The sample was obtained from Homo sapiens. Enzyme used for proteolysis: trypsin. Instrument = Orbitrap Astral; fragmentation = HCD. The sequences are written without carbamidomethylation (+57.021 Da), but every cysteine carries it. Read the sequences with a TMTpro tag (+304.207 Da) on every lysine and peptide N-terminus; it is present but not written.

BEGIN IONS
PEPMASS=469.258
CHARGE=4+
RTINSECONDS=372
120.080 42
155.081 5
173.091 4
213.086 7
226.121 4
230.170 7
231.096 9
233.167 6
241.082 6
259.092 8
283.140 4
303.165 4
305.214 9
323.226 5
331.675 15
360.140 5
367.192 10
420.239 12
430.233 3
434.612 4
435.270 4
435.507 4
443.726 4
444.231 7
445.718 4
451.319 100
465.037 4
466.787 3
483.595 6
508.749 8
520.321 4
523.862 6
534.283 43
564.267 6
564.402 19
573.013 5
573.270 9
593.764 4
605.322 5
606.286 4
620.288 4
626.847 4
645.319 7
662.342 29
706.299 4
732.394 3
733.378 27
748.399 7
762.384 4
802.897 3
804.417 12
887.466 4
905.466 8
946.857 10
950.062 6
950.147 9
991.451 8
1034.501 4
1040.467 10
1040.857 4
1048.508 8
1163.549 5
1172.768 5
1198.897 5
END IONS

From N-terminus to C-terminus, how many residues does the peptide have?
12 residues.

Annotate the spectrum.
{"120.080": "imm. F", "155.081": "internal-AT-H2O", "173.091": "internal-AT", "213.086": "internal-TE-H2O", "231.096": "internal-TE", "241.082": "internal-EE-H2O", "259.092": "internal-EE", "305.214": "cleaved tag", "360.140": "internal-TEE", "420.239": "b(1)", "451.319": "y(1)", "534.283": "b(2)", "564.402": "y(2)", "605.322": "b(3)", "626.847": "y(9)-NH3^2+", "645.319": "b(4)-NH3", "662.342": "b(4)", "733.378": "b(5)", "804.417": "b(6)", "905.466": "b(7)", "1034.501": "b(8)", "1163.549": "b(9)"}

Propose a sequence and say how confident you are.
DNAGAATEEFIK
Assignment confidence: 99%

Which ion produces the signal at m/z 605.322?
The annotation at m/z 605.322 is b(3), which stands for the first 3 residues (DNA), charge 1+.

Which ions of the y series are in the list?
y1 and y2.

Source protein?
Fructose-bisphosphate aldolase C (ALDOC, P09972), residues 319 to 330.

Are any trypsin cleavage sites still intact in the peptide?
Count: 0.